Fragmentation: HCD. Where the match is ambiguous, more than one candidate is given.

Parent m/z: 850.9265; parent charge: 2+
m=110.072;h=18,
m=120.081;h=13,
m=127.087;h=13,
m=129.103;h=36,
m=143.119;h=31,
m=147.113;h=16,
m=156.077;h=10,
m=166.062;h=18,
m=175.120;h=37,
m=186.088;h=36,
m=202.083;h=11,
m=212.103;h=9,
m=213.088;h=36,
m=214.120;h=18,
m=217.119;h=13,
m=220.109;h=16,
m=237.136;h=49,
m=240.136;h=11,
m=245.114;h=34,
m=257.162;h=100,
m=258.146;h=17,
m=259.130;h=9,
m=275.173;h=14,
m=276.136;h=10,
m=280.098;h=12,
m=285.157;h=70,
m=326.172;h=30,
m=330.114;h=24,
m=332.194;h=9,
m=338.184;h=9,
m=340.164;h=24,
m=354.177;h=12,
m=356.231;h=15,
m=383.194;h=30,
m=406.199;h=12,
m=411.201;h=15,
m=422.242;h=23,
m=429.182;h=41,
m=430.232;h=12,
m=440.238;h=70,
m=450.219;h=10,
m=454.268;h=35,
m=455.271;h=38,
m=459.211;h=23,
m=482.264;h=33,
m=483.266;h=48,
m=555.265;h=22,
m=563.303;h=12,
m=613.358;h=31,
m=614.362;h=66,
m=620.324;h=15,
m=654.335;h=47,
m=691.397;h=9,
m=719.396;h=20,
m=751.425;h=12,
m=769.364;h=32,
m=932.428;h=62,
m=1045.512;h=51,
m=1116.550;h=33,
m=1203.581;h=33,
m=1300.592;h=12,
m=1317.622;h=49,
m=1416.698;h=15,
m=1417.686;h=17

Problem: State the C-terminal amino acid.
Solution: R (arginine).

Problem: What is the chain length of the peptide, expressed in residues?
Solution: Length: 17 residues.

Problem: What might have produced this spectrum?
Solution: AGGVVNSALYN(deam)VDAGHR
Probability correct: 0.99

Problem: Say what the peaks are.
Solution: 175.120 -> y(1) +R, 440.238 -> y(4) +AGH, 555.265 -> y(5) +D, 654.335 -> y(6) +V, 769.364 -> y(7) +N(deam), 932.428 -> y(8) +Y, 1045.512 -> y(9) +L, 1116.550 -> y(10) +A, 1203.581 -> y(11) +S, 1317.622 -> y(12) +N, 1416.698 -> y(13) +V, 186.088 -> b(3) +AGG, 285.157 -> b(4) +V, 1300.592 -> y(12)-NH3, 257.162 -> a(4), 214.120 -> internal GGV, 110.072 -> H immonium

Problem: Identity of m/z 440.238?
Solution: m/z 440.238 is assigned as y(4), that is, the last 4 residues (AGHR), charge 1+.